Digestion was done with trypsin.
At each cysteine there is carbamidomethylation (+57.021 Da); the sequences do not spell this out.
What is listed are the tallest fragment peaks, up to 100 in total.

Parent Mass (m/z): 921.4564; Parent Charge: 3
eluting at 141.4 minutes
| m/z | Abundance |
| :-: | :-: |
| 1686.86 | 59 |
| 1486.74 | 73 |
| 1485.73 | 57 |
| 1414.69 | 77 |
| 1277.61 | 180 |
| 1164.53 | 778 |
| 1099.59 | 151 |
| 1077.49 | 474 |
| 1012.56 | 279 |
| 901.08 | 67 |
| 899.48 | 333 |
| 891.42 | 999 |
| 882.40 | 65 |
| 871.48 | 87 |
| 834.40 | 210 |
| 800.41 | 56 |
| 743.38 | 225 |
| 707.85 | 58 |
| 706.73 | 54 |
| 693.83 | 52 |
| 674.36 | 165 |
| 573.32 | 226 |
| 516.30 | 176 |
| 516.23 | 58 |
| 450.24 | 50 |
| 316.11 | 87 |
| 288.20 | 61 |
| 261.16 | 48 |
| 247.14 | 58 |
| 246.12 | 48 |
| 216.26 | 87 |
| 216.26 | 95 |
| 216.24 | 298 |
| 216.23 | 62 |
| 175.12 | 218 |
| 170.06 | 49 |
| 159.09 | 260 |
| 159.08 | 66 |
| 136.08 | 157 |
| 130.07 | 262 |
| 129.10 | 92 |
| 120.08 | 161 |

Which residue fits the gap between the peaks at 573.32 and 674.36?
The interval measures 101.04 and matches threonine (T), residue mass 101.05.

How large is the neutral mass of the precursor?
Result 2761.347 Da; calc: (m/z − 1.00728) × 3.

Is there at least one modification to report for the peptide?
No.

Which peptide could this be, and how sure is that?
MRLENVGVLSAEDALSWGCTGPMLR
Confidence: 0.99

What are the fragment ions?
159.08 = int. SA, 159.09 = imm(W), 175.12 = y1, 288.20 = y2, 316.11 = int. AED, 450.24 = b8++, 516.30 = y4, 573.32 = y5, 674.36 = y6, 707.85 = b13++, 800.41 = b7, 834.40 = y7, 871.48 = a8, 891.42 = y8, 899.48 = b8, 1012.56 = b9, 1077.49 = y9, 1099.59 = b10, 1164.53 = y10, 1277.61 = y11, 1414.69 = b13, 1485.73 = b14, 1486.74 = b14 isotope